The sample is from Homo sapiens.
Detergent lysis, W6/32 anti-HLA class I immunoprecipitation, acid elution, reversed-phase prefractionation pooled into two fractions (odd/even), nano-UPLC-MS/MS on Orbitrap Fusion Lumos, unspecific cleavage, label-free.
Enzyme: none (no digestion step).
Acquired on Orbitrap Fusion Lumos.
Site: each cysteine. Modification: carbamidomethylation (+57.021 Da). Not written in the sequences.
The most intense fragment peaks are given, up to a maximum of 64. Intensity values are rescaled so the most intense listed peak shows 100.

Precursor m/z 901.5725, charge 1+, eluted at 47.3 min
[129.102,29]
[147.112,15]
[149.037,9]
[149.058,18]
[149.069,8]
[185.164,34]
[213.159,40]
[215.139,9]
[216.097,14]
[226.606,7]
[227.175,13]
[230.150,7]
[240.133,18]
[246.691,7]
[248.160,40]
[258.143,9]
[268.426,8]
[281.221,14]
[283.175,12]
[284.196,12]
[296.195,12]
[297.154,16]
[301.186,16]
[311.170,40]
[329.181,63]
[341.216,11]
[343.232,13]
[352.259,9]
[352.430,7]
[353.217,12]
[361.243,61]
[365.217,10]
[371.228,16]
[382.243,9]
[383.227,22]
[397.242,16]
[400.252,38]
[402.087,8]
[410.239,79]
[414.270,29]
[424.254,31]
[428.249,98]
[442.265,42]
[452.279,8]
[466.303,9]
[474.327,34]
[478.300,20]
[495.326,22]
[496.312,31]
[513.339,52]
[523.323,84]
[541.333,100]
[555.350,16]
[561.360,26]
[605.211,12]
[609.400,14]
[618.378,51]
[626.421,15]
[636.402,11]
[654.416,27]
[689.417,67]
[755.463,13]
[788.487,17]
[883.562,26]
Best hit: IVAGSLITK [0.99]
Mods: none; Formula: C41H76N10O12; Calculated monoisotopic mass: 900.5644 Da; Precursor mass error: +0.9 ppm; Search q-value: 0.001; Protein match: Pre-mRNA-processing factor 40 homolog A (PRPF40A, O75400); Observed mass: 900.565 Da
Peak assignments: y(1) 147.11, y(2) 248.16, y(3) 361.24, y(4) 474.33, y(5) 561.36, y(6) 618.38, y(7) 689.42, y(8) 788.49, b(2) 213.16, b(3) 284.20, b(4) 341.22, b(5) 428.25, b(6) 541.33, b(7) 654.42, b(8) 755.46, y(1)-H2O 129.10, y(2)-H2O 230.15, y(3)-H2O 343.23, b(5)-H2O 410.24, b(6)-H2O 523.32, b(7)-H2O 636.40, a(2) 185.16, a(5) 400.25, a(6) 513.34, a(7) 626.42, precursor-H2O 883.56, internal-IT 215.14, internal-AGS 216.10, internal-LI 227.18, internal-GSL-H2O 240.13, internal-GSL 258.14, internal-AGSL 329.18, internal-GSLI 371.23